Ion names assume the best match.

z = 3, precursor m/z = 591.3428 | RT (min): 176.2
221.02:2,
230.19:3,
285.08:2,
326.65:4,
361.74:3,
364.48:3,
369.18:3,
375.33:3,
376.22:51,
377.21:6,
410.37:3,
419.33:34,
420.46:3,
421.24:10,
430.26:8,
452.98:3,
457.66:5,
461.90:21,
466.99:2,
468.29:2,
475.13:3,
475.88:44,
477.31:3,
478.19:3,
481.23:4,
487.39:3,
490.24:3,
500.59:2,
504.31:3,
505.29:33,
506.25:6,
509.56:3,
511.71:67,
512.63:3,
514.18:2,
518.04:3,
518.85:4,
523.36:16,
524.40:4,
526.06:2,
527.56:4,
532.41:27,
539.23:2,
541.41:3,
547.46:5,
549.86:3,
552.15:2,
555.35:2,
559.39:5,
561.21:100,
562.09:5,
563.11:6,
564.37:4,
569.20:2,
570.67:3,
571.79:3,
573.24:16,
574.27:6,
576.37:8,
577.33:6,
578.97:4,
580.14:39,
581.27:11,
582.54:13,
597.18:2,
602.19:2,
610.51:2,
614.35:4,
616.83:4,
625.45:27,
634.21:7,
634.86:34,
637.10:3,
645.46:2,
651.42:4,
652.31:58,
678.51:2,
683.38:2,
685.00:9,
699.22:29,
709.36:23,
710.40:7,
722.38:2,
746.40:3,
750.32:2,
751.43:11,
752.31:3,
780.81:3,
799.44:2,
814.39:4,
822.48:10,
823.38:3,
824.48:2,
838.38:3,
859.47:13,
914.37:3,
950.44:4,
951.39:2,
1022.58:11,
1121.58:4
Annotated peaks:
y1 +K[TMT6plex]: 376.22
y2 +F: 523.36
y3 +G: 580.14
y4 +E: 709.36
y5 +L: 822.48
y6²⁺ +I: 468.29
b2 +[TMT6plex]-NH: 481.23
b4 +LQ: 722.38
b5²⁺ +D: 419.33
b6 +I: 950.44
b6²⁺: 475.88
b7²⁺ +L: 532.41
b9²⁺ +EG: 625.45
b10²⁺ +F: 699.22
y2-H2O: 505.29
b3-H2O: 576.37
y1 iso1: 377.21
y2 iso1: 524.40
y3 iso1: 581.27
y4 iso1: 710.40
y5 iso1: 823.38
b6 iso1: 951.39
Peptide: [TMT6plex]-NHLQDILEGFK[TMT6plex]
P(correct): 99%
Other possibilities: none
Modifications: a TMT 6/10/11-plex tag on the N-terminus and a TMT 6/10/11-plex tag on K11
Formula: C75[13C]8H132N18[15N]2O22
Theoretical neutral mass: 1771.0034 Da
Precursor mass error: +1.8 ppm
Intensity explained: 40%
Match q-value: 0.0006
From protein: Keratin, type II cuticular Hb4 (Krt84, Q99M73)
Taxon: Mus musculus
Precursor neutral mass: 1771.007 Da
Order not fixed by the main ion series: N1-H2, L3-Q4

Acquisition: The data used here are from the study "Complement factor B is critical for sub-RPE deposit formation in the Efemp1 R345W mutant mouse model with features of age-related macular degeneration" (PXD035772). Sample organism: Mus musculus. Protease: trypsin. Instrument: Orbitrap Fusion Lumos, CID. Low-resolution MS/MS; allow 0.5 m/z on fragment masses.